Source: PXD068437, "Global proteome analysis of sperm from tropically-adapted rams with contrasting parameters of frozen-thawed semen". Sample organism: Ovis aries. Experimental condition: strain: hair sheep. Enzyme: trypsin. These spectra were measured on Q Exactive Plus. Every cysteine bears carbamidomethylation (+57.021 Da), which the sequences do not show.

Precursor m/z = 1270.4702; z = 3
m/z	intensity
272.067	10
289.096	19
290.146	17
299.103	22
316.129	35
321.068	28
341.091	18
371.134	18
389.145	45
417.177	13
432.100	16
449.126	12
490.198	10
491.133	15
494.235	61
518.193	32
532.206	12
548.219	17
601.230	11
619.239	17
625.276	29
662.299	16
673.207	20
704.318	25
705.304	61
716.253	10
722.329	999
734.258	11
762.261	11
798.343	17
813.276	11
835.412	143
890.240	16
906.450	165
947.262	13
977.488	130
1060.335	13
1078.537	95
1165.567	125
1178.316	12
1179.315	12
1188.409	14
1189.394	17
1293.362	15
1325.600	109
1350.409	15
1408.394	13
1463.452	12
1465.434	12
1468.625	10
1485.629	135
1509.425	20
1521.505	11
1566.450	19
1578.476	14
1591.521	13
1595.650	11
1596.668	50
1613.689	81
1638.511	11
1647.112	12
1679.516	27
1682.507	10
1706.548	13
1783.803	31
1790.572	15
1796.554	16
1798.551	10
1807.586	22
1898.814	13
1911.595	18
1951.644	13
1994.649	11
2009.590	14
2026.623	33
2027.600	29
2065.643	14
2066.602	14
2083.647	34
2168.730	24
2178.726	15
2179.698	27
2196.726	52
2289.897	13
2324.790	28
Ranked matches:
1. SDWETDNCESCHCDDDGIQCCSTAAIPMGFDR (0.99)
PTMs: only the fixed ones; Elemental formula: C149H221N45O61S6; Cleavages seen: 21 of 31; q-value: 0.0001; Precursor neutral mass: 3808.389 Da; Order not shown by the fragments: S1-W3, N7-H12, C13-D14, G29-F30, D31-R32
Peak identities: 290.146 (y2), 494.235 (y4), 625.276 (y5), 722.329 (y6), 835.412 (y7), 906.450 (y8), 977.488 (y9), 1078.537 (y10), 1165.567 (y11), 1325.600 (y12), 1485.629 (y13), 1613.689 (y14), 1783.803 (y16), 1898.814 (y17), 389.145 (b3), 518.193 (b4), 619.239 (b5), 734.258 (b6), 1521.505 (b12), 1796.554 (b14), 1911.595 (b15), 2026.623 (b16), 2083.647 (b17), 2196.726 (b18), 2324.790 (b19), 704.318 (y6-H2O), 705.304 (y6-NH3), 1596.668 (y14-NH3), 798.343 (y14-H2O^2), 371.134 (b3-H2O), 601.230 (b5-H2O), 716.253 (b6-H2O), 2009.590 (b16-NH3), 2065.643 (b17-H2O), 2066.602 (b17-NH3), 2178.726 (b18-H2O), 2179.698 (b18-NH3), 2168.730 (a18), 289.096 (internal QC), 316.129 (internal WE), 321.068 (internal CC), 417.177 (internal WET), 449.126 (internal QCC), 532.206 (internal DWET), 548.219 (internal PMGFD)